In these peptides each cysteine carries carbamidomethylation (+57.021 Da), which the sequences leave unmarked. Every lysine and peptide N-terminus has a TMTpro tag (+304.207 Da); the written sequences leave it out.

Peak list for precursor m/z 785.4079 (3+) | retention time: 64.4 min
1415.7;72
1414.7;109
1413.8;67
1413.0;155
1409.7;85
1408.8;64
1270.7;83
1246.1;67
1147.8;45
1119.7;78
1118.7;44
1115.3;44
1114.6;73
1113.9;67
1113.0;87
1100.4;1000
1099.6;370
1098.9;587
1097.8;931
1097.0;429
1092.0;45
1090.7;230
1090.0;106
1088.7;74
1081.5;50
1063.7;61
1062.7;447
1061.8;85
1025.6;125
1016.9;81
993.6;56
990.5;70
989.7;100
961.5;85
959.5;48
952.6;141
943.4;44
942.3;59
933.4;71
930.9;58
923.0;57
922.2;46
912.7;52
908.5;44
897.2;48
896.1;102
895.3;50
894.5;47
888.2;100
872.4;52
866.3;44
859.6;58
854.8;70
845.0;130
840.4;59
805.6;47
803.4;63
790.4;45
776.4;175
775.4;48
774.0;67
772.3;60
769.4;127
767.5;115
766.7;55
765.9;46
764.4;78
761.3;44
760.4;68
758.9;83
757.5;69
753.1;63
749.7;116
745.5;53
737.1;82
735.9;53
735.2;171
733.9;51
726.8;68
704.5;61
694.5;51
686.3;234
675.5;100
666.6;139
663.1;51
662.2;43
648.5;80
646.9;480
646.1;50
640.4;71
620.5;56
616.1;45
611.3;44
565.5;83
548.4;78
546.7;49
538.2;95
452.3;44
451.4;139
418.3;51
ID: AGLEQGSDAGYLAESQK + a sodium ion in place of a proton (+21.982 Da) (site open) (prob. 90%)
Protein match: Trifunctional enzyme subunit alpha, mitochondrial (Hadha, Q8BMS1)
Position in protein: 310-326
Observed mass: 2353.202 Da
Marked peaks:
  451.4 y1
  666.6 y3
  646.9 y9^2+
  704.5 y10^2+
  776.4 y12^2+
  961.5 y15^2+
  675.5 b4
  803.4 b5
  1062.7 b8
  769.4 b13^2+
  845.0 b14^2+
  648.5 y3-H2O
  767.5 y12-H2O^2+
  896.1 y14-H2O^2+
  952.6 b16^2+ or y15-H2O^2+
  452.3 y1 isotope
  1063.7 b8 isotope

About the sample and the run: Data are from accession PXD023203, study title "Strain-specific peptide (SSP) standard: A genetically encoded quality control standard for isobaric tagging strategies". Sample species: Mus musculus. Mouse liver proteins digested with trypsin, peptides labelled with TMTpro 16-plex, pooled 1:1 across channels, C18 SPE; Orbitrap Eclipse LC-MS with hrMS2, SPS-MS3 or RTS-MS3 acquisition, with or without FAIMS. Digested with trypsin. Mass spectrometer Orbitrap Eclipse, fragmentation CID. MS2 resolution: low (0.5 m/z tolerance).